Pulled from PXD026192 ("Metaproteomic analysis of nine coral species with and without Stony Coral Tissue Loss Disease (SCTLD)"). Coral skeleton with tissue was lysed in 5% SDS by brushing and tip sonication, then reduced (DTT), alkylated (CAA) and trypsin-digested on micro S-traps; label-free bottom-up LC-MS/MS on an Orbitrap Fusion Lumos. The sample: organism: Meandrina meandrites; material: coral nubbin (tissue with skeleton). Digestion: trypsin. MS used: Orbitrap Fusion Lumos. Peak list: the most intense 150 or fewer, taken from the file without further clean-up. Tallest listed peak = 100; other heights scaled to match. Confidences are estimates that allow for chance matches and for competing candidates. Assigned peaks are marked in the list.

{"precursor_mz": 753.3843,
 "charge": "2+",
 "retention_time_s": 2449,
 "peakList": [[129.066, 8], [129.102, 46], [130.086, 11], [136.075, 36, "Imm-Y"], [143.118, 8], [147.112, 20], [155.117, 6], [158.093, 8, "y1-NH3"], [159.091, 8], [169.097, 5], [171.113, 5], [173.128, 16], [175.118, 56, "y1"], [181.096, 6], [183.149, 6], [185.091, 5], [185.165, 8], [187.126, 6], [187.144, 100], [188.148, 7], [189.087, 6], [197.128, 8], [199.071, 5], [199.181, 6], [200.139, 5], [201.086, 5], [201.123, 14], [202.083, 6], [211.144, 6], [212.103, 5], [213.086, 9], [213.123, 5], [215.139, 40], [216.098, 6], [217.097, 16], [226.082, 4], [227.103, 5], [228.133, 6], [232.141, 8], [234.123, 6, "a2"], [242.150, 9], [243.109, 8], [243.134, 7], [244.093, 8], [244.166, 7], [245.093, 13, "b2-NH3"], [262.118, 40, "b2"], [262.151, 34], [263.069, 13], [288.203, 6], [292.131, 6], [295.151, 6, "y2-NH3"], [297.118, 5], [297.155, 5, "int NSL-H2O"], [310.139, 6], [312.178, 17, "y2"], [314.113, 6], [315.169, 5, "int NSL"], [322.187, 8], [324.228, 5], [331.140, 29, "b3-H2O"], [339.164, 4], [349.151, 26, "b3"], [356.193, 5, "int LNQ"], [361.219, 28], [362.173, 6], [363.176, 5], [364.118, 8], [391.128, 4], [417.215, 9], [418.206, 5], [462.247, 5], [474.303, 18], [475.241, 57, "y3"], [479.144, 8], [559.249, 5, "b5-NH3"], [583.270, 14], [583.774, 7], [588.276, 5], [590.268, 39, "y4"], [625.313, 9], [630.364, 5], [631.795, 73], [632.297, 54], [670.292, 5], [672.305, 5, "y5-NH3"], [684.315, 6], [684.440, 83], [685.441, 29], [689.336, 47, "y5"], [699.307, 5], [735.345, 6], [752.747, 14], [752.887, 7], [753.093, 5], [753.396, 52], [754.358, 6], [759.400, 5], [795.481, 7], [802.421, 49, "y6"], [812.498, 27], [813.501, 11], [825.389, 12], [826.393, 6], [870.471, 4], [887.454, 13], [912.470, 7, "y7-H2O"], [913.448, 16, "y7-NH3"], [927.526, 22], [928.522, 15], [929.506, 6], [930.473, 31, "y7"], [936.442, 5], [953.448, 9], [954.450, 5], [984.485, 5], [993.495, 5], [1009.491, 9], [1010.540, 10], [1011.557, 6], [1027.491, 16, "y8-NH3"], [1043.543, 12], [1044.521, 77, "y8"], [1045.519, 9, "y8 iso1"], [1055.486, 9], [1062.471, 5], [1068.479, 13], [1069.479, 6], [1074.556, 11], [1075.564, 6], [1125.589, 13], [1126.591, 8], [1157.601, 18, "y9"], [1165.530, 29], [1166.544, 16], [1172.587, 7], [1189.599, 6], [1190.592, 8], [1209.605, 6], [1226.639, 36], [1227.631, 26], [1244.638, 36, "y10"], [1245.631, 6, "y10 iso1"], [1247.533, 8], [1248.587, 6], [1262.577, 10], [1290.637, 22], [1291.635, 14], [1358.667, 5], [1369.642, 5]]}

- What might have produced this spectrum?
  FNSLNQLVDYHR [good, 90%]

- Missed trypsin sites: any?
  Zero missed sites.